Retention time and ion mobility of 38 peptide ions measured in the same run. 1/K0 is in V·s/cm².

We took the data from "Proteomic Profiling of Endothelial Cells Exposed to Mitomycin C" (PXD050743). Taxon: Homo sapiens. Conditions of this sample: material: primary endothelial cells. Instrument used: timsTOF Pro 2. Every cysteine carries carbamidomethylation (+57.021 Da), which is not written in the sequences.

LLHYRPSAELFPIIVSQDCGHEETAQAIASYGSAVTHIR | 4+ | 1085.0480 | 53.1 min | 1.260
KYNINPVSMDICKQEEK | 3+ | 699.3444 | 23.7 min | 0.931
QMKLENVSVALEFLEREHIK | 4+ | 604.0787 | 52.0 min | 0.829
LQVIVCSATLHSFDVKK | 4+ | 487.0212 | 36.0 min | 0.760
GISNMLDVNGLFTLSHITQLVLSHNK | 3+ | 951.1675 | 63.0 min | 1.160
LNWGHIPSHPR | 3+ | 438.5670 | 17.9 min | 0.739
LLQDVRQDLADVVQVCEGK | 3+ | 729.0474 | 48.8 min | 0.953
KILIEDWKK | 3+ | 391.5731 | 19.1 min | 0.710
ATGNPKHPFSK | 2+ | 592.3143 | 6.5 min | 0.906
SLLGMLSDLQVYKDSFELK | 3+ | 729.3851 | 61.4 min | 0.949
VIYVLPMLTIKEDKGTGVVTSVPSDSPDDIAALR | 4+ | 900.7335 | 57.2 min | 1.071
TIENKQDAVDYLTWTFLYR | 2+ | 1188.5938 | 58.8 min | 1.247
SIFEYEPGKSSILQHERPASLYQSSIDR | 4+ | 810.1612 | 37.5 min | 0.962
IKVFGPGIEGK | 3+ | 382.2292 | 22.4 min | 0.697
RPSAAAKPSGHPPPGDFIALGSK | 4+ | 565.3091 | 20.5 min | 0.894
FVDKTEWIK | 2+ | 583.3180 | 21.3 min | 0.915
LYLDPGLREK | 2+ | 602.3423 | 23.5 min | 0.928
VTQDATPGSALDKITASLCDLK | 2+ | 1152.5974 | 53.2 min | 1.215
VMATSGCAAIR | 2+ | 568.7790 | 13.0 min | 0.871
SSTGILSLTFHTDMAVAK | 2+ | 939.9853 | 48.0 min | 1.165
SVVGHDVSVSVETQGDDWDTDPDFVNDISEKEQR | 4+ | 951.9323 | 42.5 min | 0.994
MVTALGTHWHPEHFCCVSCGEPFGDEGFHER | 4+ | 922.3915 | 37.5 min | 1.060
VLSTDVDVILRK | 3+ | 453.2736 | 34.2 min | 0.747
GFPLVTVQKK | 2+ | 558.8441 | 24.4 min | 0.890
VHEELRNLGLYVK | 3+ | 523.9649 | 26.7 min | 0.822
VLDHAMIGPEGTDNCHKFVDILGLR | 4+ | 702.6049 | 46.6 min | 0.929
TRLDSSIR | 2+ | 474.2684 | 9.1 min | 0.824
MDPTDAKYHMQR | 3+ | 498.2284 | 10.5 min | 0.783
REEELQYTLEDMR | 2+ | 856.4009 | 29.6 min | 1.039
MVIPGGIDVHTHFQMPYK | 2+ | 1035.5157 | 43.7 min | 1.199
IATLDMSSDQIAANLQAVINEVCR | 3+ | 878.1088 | 62.3 min | 1.062
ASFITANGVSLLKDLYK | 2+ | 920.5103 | 55.3 min | 1.211
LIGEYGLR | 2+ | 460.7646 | 24.1 min | 0.798
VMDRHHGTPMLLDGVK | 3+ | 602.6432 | 20.0 min | 0.845
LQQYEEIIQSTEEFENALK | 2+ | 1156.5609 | 59.2 min | 1.235
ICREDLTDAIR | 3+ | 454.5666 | 20.5 min | 0.739
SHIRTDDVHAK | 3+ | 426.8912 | 5.8 min | 0.730
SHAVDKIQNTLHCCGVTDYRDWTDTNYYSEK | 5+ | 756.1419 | 32.5 min | 1.005